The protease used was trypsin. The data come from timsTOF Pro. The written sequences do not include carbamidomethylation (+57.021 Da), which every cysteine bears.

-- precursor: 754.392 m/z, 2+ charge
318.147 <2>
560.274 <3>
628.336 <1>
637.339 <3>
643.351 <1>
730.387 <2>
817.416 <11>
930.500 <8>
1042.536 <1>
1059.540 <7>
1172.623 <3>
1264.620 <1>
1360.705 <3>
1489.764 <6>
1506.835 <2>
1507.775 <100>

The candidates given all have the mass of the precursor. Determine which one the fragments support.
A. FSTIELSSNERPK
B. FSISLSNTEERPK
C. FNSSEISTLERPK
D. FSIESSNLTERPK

Result: A, FSTIELSSNERPK.

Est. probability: 99%
Fragment assignments: 318.147 -> b3-18, 560.274 -> b5-18, 628.336 -> y11-18^2, 637.339 -> y11^2, 643.351 -> y5, 730.387 -> y6, 817.416 -> y7, 930.500 -> y8, 1059.540 -> y9, 1172.623 -> y10, 1264.620 -> b11, 1360.705 -> y12, 1507.775 -> prec